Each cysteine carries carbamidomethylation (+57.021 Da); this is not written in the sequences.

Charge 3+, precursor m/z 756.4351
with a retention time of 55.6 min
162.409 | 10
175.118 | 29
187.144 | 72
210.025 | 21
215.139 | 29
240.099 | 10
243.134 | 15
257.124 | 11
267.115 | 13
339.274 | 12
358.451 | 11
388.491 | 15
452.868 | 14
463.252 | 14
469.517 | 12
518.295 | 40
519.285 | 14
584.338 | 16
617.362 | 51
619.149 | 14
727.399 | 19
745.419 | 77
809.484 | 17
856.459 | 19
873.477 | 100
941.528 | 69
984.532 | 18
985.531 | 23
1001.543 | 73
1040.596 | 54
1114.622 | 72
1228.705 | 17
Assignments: y1 = 175.12 | a2 = 187.14 | b2 = 215.14 | internal LE = 243.13 | internal QQ = 257.12 | y4 = 518.30 | y5 = 617.36 | y6 = 745.42 | b7-H2O = 809.48 | y7-NH3 = 856.46 | y7 = 873.48 | b8 = 941.53 | y8 = 1001.54 | b9 = 1040.60 | y9 = 1114.62
Suggested sequence: TLLEKELNVLLQQQVTLER
Probability: 0.99
Competing matches: none in contention
Mass error: -2.7 ppm | Intensity explained: 74% | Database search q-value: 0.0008 | Protein: Periplakin isoform X1 (LOC106596322, A0ABM3EL59) | Location: 1472-1490 | Taxon: Salmo salar | Neutral mass: 2266.283 Da

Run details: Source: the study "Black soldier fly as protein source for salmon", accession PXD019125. Source species: Salmo salar. The sample: material: skin mucus; time: 7 weeks of feeding. Protease used: trypsin. MS instrument: Q Exactive | fragmentation: HCD.